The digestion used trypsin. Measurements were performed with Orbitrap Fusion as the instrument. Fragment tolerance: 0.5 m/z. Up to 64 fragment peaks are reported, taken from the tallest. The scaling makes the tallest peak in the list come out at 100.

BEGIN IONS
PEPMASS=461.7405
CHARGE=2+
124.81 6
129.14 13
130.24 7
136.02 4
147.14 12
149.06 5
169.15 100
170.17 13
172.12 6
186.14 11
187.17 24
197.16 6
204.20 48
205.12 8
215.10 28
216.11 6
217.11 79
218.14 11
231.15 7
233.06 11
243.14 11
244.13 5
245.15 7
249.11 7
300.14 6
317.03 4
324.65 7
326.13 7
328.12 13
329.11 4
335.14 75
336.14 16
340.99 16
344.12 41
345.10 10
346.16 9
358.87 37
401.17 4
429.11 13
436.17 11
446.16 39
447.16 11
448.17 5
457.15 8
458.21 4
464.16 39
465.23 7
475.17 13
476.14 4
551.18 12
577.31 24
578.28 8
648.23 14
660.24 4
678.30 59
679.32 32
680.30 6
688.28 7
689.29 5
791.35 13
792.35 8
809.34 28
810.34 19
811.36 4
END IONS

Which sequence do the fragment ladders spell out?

The precursor, m/z 461.7405 with charge state 2+, has neutral mass 921.466 Da.

In the y series, reading runs from the C-terminus and begins at water plus a proton (19.018):
y1 147.14: +128.12 = K/Q
y2 204.20: +57.06 = G
y3 335.14: +130.94 = M
y4 464.16: +129.02 = E
y5 577.31: +113.15 = L/I
y6 678.30: +100.99 = T
y7 809.34: +131.04 = M
Last y -> MH+ (whole peptide): 113.13 = L/I

We read the b series from the N-terminus, starting from a proton (1.007):
b2 245.15: +244.14 = a gap consistent with D + E, or F + P, or L/I + M, or M(+15.99) + P
b3 346.16: +101.01 = T

Assigned peptide IMTLEMGK, theoretical mass 921.466 Da. The masses do not tell L from I or K from Q, so that choice is not read from the ladders.

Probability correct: 0.99
Ions assigned: 147.14 (y(1) +K), 204.20 (y(2) +G), 335.14 (y(3) +M), 464.16 (y(4) +E), 233.06 (y(4) 2+), 577.31 (y(5) +L), 678.30 (y(6) +T), 809.34 (y(7) +M), 245.15 (b(2) +IM), 346.16 (b(3) +T), 129.14 (y(1)-H2O), 186.14 (y(2)-H2O), 187.17 (y(2)-NH3), 660.24 (y(6)-H2O), 791.35 (y(7)-H2O), 328.12 (b(3)-H2O), 217.11 (a(2)), 465.23 (y(4) isotope), 578.28 (y(5) isotope), 679.32 (y(6) isotope), 810.34 (y(7) isotope)